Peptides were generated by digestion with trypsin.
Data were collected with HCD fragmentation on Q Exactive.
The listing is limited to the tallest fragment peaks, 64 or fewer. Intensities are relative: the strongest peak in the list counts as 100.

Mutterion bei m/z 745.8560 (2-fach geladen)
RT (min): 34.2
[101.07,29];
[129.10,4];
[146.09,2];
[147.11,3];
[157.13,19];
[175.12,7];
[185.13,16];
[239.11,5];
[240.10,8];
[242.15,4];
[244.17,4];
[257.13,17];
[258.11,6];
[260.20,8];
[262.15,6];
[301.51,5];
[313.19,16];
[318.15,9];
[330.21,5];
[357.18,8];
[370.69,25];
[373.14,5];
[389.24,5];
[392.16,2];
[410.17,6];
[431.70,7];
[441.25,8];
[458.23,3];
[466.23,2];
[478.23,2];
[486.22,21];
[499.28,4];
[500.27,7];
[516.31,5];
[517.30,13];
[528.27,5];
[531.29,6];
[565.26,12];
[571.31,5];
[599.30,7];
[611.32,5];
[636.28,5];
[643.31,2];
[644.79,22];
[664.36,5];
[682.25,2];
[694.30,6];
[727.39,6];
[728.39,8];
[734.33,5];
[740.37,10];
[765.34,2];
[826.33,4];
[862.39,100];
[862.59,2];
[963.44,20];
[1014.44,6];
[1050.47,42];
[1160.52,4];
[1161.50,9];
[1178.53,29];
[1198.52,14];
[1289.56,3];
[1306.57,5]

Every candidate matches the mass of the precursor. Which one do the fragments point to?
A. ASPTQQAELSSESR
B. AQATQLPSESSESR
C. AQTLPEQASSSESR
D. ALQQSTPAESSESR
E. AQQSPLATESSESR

Answer: D

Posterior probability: 99%
Interpreted peaks: 862.39: y8; 1050.47: y10; 101.07: imm. Q; 1178.53: y11; 644.79: y12-H2O²⁺; 963.44: y9; 157.13: a2; 257.13: int(QQ); 185.13: b2; 313.19: b3; 565.26: y5; 1161.50: y11-NH3; 441.25: b4; 357.18: int(STPA); 431.70: y8²⁺; 175.12: y1; 262.15: y2; 694.30: y6; 1306.57: y12; 611.32: b6-H2O; 528.27: b5; 242.15: int(LQ); 1160.52: y11-H2O; 1289.56: y12-NH3; 765.34: y7; 478.23: y4